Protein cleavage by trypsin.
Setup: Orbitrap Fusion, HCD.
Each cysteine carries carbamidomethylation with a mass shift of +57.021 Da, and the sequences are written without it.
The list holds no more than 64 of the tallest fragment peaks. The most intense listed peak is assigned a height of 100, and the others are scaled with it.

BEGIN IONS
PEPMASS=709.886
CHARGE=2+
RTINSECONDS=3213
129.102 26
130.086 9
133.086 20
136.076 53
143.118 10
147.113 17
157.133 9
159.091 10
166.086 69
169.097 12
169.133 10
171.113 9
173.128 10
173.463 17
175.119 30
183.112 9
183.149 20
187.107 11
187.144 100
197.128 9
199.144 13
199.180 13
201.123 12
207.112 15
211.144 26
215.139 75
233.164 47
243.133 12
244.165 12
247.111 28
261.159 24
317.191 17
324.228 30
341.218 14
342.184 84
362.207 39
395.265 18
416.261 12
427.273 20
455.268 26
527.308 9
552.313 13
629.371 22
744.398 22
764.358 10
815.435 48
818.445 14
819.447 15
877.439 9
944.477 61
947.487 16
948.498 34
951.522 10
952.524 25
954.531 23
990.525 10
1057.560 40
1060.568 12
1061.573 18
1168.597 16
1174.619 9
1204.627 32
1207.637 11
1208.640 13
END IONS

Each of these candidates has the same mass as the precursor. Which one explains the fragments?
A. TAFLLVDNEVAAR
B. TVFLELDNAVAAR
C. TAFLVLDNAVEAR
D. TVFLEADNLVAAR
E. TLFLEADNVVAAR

E, that is, TLFLEADNVVAAR. Count the b and y ions that match: 3 for A, 5 for B, 1 for C, 4 for D and 11 for E.

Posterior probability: 99%
Fragment matches: a2 = 187.14, b2 = 215.14, y9 = 944.48, y8 = 815.44, y10 = 1057.56, b3 = 362.21, y11 = 1204.63, y1 = 175.12, y6 = 629.37, y7 = 744.40, y3 = 317.19, VVAA internal = 341.22, y4 = 416.26, b2-H2O = 197.13